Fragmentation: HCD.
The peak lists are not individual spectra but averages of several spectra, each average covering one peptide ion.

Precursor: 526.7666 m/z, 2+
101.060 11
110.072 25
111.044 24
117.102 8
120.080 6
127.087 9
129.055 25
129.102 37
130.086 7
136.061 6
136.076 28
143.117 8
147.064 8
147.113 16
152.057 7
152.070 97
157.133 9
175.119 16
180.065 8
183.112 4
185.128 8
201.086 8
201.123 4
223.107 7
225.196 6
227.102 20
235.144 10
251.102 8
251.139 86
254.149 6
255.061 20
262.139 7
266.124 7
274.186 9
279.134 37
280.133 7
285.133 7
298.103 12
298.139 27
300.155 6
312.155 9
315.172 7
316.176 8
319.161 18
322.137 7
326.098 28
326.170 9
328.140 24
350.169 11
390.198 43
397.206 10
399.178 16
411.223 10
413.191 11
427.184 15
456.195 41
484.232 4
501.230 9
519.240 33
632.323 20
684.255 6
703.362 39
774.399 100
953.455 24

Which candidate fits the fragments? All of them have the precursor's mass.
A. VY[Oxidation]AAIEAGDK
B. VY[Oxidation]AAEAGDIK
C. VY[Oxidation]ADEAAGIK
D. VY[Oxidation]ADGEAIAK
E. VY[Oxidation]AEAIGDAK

A
Looking at matched b and y ions, we get 11 for A, 7 for B, 6 for C, 6 for D and 7 for E.

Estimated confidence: 0.99
Identified fragments:
m/z 147.113: y1+
m/z 262.139: y2+
m/z 319.161: y3+
m/z 390.198: y4+
m/z 519.240: y5+
m/z 632.323: y6+
m/z 703.362: y7+
m/z 774.399: y8+
m/z 953.455: y9+
m/z 279.134: b2+
m/z 350.169: b3+
m/z 129.102: y1-H2O+
m/z 130.086: y1-NH3+
m/z 501.230: y5-H2O+
m/z 251.139: a2+
m/z 157.133: int. AI-CO
m/z 185.128: int. AI
m/z 201.086: int. EA
m/z 223.107: int. Y[Oxidation]A-CO
m/z 251.102: int. Y[Oxidation]A
m/z 322.137: int. Y[Oxidation]AA
m/z 136.076: imm. Y
m/z 280.133: b2+ 13C